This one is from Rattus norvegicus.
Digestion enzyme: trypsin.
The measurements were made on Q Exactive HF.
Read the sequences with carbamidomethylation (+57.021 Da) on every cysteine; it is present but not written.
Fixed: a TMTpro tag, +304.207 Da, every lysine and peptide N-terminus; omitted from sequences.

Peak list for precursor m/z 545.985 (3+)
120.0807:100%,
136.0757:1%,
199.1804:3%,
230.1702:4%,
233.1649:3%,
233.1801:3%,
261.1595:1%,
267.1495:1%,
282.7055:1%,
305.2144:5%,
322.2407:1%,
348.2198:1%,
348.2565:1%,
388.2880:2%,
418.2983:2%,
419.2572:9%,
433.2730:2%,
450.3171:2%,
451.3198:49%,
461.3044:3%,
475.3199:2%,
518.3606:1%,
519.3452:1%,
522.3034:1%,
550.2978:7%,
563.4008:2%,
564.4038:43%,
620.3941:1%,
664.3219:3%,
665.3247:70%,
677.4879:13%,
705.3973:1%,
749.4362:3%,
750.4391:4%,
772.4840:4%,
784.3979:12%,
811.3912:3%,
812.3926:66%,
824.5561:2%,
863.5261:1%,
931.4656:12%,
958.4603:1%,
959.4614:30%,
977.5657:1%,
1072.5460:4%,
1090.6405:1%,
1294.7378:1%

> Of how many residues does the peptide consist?
8 amino acid residues.

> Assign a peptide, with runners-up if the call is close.
1. NMDFFLLK, almost certain

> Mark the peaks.
120.0807 imm F; 665.3247 b3; 812.3926 b4; 451.3198 y1; 564.4038 y2; 959.4614 b5; 677.4879 y3; 784.3979 a4; 931.4656 a5; 419.2572 b1; 550.2978 b2; 305.2144 tag ion; 1072.5460 b6; 233.1649 int FL-CO; 824.5561 y4; 522.3034 a2; 261.1595 int FL; 282.7055 y2^2

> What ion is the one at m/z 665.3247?
The peak at m/z 665.3247 comes from b3, that is, the first 3 residues (NMD), charge 1+.